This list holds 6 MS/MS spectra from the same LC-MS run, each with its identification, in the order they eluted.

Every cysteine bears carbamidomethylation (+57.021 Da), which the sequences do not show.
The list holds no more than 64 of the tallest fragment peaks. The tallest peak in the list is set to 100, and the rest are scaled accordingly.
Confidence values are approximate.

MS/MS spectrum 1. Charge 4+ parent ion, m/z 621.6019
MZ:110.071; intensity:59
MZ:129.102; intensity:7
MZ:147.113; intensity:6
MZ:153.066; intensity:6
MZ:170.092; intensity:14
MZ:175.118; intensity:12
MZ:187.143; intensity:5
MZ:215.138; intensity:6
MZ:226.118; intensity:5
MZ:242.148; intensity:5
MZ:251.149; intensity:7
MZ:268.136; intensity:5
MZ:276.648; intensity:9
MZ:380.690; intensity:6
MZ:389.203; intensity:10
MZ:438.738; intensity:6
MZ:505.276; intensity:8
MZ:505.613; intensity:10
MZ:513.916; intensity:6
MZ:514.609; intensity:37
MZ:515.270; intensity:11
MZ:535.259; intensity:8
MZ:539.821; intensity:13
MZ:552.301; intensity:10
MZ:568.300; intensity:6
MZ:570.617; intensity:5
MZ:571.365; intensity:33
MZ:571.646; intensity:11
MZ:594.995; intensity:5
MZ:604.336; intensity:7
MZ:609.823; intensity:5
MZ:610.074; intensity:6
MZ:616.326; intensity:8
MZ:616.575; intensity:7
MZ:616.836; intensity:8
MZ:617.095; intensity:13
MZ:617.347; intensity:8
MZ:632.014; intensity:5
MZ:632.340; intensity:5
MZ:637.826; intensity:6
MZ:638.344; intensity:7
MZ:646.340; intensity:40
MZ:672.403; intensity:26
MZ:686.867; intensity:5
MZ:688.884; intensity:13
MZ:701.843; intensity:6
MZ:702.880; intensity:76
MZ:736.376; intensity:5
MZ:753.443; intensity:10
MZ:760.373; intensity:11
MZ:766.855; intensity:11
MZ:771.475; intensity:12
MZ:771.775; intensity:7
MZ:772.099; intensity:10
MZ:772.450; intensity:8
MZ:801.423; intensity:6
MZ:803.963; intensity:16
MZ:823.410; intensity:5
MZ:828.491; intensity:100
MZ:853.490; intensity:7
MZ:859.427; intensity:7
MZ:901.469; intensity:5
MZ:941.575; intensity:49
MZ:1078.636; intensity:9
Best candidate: [+42.0106]-QRPEPQVTGTVGLHLGVTPSVIR (confidence 0.90)
Mods: acetylation on the N-terminus
Elemental formula: C109H183N33O33
Explained intensity: 48%
Measured neutral mass: 2482.378 Da
Peak assignments: 175.118 y1+, 672.403 y6+, 771.475 y7+, 828.491 y8+, 941.575 y9+, 1078.636 y10+, 539.821 y10++, 753.443 y15++, 803.963 y16++, 853.490 y17++, 771.775 y22+++, 571.646 b16+++, 638.344 b18+++, 535.259 b4-H2O+, 268.136 b4-H2O++, 760.373 b6-H2O+, 380.690 b6-H2O++, 637.826 b12-H2O++, 617.095 parent-H2O++++, 617.347 parent-NH3++++, 226.118 internal PQ, 251.149 internal LH, 110.071 H immonium

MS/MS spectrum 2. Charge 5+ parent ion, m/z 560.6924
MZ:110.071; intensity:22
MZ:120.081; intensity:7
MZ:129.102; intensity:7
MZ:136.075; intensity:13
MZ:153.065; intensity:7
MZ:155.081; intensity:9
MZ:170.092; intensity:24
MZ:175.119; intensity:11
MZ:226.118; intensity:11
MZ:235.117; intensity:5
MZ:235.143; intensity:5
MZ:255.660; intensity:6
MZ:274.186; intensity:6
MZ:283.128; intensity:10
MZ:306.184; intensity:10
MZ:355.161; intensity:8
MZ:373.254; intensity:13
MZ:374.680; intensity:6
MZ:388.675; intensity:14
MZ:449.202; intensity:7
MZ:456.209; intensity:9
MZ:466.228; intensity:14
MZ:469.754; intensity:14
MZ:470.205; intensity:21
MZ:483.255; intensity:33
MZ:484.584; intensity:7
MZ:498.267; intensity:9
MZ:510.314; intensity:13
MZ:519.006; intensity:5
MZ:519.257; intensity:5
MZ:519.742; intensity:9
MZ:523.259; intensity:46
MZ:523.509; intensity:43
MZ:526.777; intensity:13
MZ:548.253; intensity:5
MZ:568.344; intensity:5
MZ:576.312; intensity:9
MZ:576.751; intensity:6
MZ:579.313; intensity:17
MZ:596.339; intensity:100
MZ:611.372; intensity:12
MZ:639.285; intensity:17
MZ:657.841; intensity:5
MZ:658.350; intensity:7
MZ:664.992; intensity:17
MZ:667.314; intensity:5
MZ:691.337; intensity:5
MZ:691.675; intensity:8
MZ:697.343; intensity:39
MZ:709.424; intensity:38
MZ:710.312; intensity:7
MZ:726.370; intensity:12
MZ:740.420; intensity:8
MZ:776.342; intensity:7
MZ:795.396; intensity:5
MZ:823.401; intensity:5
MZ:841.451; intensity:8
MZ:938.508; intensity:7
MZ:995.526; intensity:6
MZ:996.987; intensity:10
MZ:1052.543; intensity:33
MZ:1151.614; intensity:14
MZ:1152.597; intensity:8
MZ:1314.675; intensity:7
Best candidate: [+42.0106]-QAELLLPGAEFHHYVGGPTETHVVR (confidence 0.90)
Mods: acetylation on the N-terminus
Elemental formula: C127H191N35O37
Explained intensity: 44%
Measured neutral mass: 2798.426 Da
Peak assignments: 175.119 y1+, 274.186 y2+, 373.254 y3+, 510.314 y4+, 255.660 y4++, 306.184 y5++, 841.451 y7+, 938.508 y8+, 469.754 y8++, 995.526 y9+, 498.267 y9++, 1052.543 y10+, 526.777 y10++, 1151.614 y11+, 576.312 y11++, 1314.675 y12+, 657.841 y12++, 726.370 y13++, 484.584 y13+++, 996.987 y18++, 664.992 y18+++, 697.343 y19+++, 466.228 b4-H2O+, 579.313 b5-H2O+, 155.081 internal PG, 226.118 internal PGA, 355.161 internal PGAE, 639.285 internal PGAEFH, 110.071 H immonium, 120.081 F immonium, 136.075 Y immonium

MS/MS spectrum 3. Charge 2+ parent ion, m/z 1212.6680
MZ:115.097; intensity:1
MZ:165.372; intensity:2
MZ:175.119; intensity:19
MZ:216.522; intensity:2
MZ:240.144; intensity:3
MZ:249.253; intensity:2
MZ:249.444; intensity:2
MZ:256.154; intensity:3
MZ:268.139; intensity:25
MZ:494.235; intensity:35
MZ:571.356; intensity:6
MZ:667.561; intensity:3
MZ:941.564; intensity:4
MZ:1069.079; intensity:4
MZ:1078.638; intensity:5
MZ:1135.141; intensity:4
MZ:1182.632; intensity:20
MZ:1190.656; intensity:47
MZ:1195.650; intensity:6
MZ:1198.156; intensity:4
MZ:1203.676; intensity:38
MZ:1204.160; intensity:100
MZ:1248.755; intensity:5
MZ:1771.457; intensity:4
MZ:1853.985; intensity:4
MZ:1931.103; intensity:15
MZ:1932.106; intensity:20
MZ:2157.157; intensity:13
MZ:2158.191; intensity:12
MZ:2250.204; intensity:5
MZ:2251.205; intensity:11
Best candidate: [-17.0265]-QRPEPQVTGTVGLHLGVTPSVIR (confidence 0.90)
Mods: cyclisation to pyroglutamate on the N-terminus
Elemental formula: C107H178N32O32
Explained intensity: 69%
Measured neutral mass: 2423.321 Da
Peak assignments: 175.119 y1+, 571.356 y5+, 1078.638 y10+, 1931.103 y19+, 268.139 b2+, 494.235 b4+, 1853.985 b18+, 1069.079 b21++, 2250.204 b22+, 240.144 a2+, 1203.676 parent-H2O++, 1204.160 parent-NH3++, 1932.106 y19+ isotope, 2251.205 b22+ isotope

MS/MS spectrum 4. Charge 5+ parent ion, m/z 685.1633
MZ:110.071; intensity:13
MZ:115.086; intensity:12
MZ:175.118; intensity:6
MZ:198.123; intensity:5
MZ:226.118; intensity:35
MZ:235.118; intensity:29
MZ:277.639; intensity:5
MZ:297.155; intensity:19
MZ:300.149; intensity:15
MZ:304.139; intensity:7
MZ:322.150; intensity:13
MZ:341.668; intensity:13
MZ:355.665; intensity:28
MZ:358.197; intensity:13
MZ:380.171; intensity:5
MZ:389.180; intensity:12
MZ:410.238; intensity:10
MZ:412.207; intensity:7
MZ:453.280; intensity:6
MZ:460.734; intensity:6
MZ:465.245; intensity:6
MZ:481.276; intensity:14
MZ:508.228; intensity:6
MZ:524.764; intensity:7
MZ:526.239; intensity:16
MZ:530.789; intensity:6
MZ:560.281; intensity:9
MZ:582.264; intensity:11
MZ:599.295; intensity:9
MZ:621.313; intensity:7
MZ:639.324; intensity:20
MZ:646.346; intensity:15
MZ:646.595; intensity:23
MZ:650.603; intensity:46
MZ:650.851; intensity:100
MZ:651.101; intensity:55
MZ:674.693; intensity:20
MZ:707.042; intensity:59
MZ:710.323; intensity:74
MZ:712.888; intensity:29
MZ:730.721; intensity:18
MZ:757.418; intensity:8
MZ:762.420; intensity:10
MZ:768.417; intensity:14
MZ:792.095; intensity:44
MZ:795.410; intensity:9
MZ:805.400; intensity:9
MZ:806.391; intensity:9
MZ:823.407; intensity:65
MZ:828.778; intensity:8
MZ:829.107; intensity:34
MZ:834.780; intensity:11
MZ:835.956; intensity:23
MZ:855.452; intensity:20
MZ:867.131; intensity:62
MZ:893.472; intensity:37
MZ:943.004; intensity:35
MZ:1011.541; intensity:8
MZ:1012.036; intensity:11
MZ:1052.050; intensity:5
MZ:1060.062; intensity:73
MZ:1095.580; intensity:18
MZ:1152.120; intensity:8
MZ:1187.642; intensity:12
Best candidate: SPHPYQLPQALAPHVDFVGGLHRFPPTSSLR (confidence 0.99)
Mods: none
Elemental formula: C158H237N45O41
Explained intensity: 67%
Measured neutral mass: 3420.780 Da
Peak assignments: 175.118 y1+, 757.418 y7+, 712.888 y13++, 762.420 y14++, 835.956 y15++, 893.472 y16++, 943.004 y17++, 1011.541 y18++, 674.693 y18+++, 1060.062 y19++, 707.042 y19+++, 1095.580 y20++, 730.721 y20+++, 1152.120 y21++, 768.417 y21+++, 1187.642 y22++, 792.095 y22+++, 834.780 y23+++, 867.131 y24+++, 322.150 b3+, 582.264 b5+, 710.323 b6+, 355.665 b6++, 823.407 b7+, 412.207 b7++, 460.734 b8++, 524.764 b9++, 560.281 b10++, 304.139 b3-H2O+, 805.400 b7-H2O+, 795.410 a7+, 198.123 internal PQ-CO, 226.118 internal PQ, 235.118 internal PH, 297.155 internal PQA, 389.180 internal PYQ, 410.238 internal LPQA, 481.276 internal PQALA, 526.239 internal HPYQ, 110.071 H immonium, 1012.036 y18++ isotope

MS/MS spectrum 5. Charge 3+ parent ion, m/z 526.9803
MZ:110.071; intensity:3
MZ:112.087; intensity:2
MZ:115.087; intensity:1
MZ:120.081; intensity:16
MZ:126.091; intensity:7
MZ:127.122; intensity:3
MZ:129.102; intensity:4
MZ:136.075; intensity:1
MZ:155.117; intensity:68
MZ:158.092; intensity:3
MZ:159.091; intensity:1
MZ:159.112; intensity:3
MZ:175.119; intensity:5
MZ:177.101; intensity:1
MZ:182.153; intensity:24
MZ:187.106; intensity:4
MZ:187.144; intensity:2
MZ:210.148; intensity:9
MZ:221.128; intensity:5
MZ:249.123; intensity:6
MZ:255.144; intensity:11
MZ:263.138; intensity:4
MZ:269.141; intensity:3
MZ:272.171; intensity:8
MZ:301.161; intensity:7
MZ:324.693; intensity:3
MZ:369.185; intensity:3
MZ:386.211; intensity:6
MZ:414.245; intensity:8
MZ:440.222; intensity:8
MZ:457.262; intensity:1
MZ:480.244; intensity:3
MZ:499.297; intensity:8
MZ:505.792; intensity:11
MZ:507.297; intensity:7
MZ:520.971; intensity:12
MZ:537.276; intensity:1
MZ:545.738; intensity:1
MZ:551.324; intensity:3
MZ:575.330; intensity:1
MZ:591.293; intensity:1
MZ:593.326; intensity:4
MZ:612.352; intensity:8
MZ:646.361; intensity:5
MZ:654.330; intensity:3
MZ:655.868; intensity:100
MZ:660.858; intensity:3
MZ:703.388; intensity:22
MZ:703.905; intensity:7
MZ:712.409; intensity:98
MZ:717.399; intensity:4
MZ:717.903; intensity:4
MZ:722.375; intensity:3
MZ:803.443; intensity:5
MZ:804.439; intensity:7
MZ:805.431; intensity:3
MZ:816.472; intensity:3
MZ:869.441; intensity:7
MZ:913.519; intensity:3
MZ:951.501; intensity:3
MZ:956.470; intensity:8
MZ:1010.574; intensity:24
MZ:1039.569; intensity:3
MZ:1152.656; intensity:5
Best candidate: [+42.0106]-ILSGRPPLGFLNPR (confidence 0.90)
Mods: acetylation on the N-terminus
Elemental formula: C73H119N21O18
Explained intensity: 61%
Measured neutral mass: 1577.919 Da
Peak assignments: 175.119 y1+, 272.171 y2+, 386.211 y3+, 499.297 y4+, 646.361 y5+, 703.388 y6+, 816.472 y7+, 913.519 y8+, 457.262 y8++, 1010.574 y9+, 505.792 y9++, 612.352 y11++, 655.868 y12++, 712.409 y13++, 158.092 y1-NH3+, 255.144 y2-NH3+, 369.185 y3-NH3+, 575.330 y10-NH3++, 551.324 b5-H2O+, 324.693 b6-H2O++, 520.971 parent-H2O+++, 301.161 internal SGR, 414.245 internal LSGR, 112.087 R-NH3 immonium, 120.081 F immonium

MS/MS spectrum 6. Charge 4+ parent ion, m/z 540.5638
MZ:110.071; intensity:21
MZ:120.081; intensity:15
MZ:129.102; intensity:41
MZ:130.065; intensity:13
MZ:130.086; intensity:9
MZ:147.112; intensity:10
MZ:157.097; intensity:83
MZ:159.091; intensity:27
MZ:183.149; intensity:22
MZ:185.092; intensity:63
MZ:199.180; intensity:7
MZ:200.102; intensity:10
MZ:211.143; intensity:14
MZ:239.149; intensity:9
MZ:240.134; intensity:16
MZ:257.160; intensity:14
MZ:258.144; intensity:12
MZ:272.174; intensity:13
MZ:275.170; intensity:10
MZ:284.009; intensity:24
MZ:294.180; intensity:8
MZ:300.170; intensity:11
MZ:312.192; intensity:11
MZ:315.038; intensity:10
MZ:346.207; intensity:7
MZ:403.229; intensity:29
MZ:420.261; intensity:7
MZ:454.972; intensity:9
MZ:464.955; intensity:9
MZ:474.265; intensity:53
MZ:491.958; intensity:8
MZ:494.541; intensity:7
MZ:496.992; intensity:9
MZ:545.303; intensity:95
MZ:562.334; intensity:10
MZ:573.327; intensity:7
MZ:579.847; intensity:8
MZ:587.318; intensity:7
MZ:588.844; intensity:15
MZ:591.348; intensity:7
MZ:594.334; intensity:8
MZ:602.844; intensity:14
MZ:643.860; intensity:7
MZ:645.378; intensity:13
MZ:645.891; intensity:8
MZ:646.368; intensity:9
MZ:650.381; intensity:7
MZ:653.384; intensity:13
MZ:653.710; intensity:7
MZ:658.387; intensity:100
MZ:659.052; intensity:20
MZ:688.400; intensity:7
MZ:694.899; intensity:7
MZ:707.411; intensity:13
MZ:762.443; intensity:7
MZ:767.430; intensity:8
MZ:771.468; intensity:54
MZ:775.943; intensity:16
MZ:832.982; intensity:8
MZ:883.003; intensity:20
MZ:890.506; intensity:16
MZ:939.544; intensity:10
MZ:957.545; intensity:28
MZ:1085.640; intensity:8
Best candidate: PSPLTLHTVQKWLLAAGAQK (confidence 0.99)
Mods: none
Elemental formula: C100H163N27O26
Explained intensity: 74%
Measured neutral mass: 2158.226 Da
Peak assignments: 147.112 y1+, 275.170 y2+, 346.207 y3+, 403.229 y4+, 474.265 y5+, 545.303 y6+, 658.387 y7+, 771.468 y8+, 957.545 y9+, 1085.640 y10+, 707.411 y13++, 775.943 y14++, 883.003 y16++, 939.544 y17++, 659.052 y18+++, 494.541 y18++++, 185.092 b2+, 129.102 y1-H2O+, 130.086 y1-NH3+, 257.160 y2-H2O+, 258.144 y2-NH3+, 767.430 y14-NH3++, 591.348 b6-H2O+, 157.097 a2+, 183.149 internal PL-CO, 200.102 internal AQ, 211.143 internal PL, 272.174 internal WL-CO, 294.180 internal PLT-H2O, 300.170 internal WL, 312.192 internal PLT, 562.334 internal PLTLH, 110.071 H immonium, 159.091 W immonium

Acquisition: Sample from Homo sapiens. Enzyme: trypsin. The peptide ions were fragmented by HCD.